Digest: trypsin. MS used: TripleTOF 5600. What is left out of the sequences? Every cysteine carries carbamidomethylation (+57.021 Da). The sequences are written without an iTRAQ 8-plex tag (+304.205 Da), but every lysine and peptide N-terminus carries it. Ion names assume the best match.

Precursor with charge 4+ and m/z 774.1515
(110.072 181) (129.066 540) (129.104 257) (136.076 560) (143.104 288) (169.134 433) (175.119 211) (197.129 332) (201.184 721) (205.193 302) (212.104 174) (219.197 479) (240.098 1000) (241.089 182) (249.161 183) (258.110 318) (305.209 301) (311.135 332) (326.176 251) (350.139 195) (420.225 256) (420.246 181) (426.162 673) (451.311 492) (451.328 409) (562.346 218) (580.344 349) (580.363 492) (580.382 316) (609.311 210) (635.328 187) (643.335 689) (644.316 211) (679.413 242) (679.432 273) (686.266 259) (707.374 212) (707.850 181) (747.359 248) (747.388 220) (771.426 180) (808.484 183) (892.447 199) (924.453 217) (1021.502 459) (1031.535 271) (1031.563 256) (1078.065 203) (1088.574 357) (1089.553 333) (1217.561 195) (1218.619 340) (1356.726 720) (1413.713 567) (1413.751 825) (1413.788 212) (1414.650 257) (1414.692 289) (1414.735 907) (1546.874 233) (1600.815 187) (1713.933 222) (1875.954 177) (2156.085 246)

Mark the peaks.
420.25 -> b1, 451.31 -> y1, 562.35 -> y2-H2O, 580.36 -> y2, 635.33 -> b3, 679.43 -> y3, 808.48 -> y4, 892.45 -> b11++, 924.45 -> b6, 1021.50 -> b13++, 1356.73 -> b7

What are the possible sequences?
DQSMSAKPSQDEELMEVEK
Match confidence: 0.99
Alternatives: none close

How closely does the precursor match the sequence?
Since the calculated m/z is 774.1516, the error works out to -0.2 ppm.

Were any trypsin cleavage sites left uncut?
No missed cleavages.

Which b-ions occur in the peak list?
b1, b3, b6, b7, b11 and b13.